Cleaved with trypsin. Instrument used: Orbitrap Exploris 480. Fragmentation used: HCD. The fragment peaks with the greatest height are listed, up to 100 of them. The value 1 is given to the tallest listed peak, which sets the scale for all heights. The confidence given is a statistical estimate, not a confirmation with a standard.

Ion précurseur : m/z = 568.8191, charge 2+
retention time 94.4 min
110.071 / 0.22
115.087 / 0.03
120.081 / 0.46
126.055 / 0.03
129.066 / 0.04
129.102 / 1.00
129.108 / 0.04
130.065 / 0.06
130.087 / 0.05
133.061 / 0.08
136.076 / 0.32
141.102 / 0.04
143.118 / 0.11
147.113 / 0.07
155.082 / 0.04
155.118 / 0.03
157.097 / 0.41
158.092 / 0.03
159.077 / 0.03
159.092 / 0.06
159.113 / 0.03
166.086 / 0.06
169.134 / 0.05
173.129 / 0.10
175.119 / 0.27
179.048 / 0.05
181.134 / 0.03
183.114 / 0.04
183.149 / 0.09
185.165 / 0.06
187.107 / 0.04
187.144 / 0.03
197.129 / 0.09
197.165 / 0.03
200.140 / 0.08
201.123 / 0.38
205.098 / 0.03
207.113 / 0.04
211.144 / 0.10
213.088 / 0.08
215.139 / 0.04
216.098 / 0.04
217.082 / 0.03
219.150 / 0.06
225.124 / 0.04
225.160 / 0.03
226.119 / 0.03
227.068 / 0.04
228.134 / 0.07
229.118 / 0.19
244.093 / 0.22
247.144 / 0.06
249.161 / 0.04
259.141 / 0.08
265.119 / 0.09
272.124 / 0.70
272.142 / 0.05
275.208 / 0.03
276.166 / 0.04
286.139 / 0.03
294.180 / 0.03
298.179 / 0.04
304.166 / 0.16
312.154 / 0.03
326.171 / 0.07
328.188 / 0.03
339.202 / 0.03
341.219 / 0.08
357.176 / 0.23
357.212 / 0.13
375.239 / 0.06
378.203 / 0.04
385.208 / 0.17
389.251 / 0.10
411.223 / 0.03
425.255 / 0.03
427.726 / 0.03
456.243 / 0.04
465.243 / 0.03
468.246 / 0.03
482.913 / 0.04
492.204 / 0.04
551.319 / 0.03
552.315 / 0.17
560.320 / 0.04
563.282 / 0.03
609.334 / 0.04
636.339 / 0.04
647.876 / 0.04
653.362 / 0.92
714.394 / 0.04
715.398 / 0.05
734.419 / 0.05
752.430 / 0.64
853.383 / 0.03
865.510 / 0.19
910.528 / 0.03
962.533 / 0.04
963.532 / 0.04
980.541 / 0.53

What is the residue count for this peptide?
Length: 10 residues.

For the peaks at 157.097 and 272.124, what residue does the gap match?
Between the peaks lies a gap of 115.027, matching aspartate (D), for which the residue mass is 115.027.

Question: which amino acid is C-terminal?
Residue: arginine (R).

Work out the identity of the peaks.
mz,ion
129.102,a2
136.076,imm. Y
157.097,b2
158.092,y1-NH3
173.129,int VT-CO
175.119,y1
183.114,int VT-H2O
187.144,int IT-CO
197.129,int IT-H2O
201.123,int VT
215.139,int IT
229.118,int DL
259.141,y2-NH3
265.119,int TY
272.124,b3
276.166,y2
328.188,int VDL
357.212,a4
378.203,int TYI
385.208,b4
389.251,y3
552.315,y4
636.339,y5-NH3
653.362,y5
734.419,y6-H2O
752.430,y6
865.510,y7
980.541,y8

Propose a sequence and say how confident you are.
GVDLVTYITR [99%]

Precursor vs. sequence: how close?
That is an error of -0.1 ppm, since the calculated m/z is 568.8191.

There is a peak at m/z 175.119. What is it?
m/z 175.119 is y1: the last residue (R), charge 1+.

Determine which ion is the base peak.
m/z 129.102 is a2: the first 2 residues (GV), charge 1+, minus CO.